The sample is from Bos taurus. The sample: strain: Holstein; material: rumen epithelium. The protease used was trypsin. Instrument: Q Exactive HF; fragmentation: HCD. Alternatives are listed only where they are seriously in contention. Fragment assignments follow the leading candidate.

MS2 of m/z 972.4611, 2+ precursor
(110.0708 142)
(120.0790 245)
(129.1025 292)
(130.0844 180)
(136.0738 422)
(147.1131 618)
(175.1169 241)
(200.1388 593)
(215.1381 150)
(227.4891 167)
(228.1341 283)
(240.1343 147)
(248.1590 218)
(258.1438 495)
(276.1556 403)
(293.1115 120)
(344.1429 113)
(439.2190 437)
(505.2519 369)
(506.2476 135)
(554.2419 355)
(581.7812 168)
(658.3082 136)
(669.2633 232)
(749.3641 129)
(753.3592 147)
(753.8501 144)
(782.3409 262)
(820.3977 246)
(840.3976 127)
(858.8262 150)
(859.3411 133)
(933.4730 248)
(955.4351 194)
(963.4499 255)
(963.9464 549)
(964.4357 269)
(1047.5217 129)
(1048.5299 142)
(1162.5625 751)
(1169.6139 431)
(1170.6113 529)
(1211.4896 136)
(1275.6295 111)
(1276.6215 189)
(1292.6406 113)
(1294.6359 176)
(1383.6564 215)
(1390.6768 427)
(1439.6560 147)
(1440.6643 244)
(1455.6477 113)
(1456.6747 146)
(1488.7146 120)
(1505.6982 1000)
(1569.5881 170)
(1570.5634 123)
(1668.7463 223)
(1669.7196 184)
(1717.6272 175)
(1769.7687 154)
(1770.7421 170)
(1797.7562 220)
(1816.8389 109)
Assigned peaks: {"147.11": "y1+", "276.16": "y2+", "439.22": "y3+", "554.24": "y4+", "669.26": "y5+", "782.34": "y6+", "1439.66": "y12+", "505.25": "b4+", "749.36": "b6+", "820.40": "b7+", "933.47": "b8+", "1047.52": "b9+", "1162.56": "b10+", "581.78": "b10++", "1275.63": "b11+", "1390.68": "b12+", "1505.70": "b13+", "753.36": "b13++", "1668.75": "b14+", "129.10": "y1-H2O+", "130.08": "y1-NH3+", "258.14": "y2-H2O+", "963.45": "parent-H2O++", "963.95": "parent-NH3++", "200.14": "int. LN-CO", "228.13": "int. LN", "293.11": "int. YE", "344.14": "int. DLD", "120.08": "F immonium", "136.07": "Y immonium", "1048.53": "b9+ iso1", "1440.66": "y12+ iso1"}
Potential peptides: {"FSNRPFALNDLDDYEK": "very strong"}
PTMs: none
Formula: C87H126N22O29
Monoisotopic mass: 1942.9061 Da
Precursor mass error: +0.8 ppm
Bonds covered: 11 of 15
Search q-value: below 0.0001
Protein match: Tubulin tyrosine ligase like 12 (TTLL12, Q08E58)
Species: Bos taurus
Order not fixed by the main ion series: F1-R4, P5-F6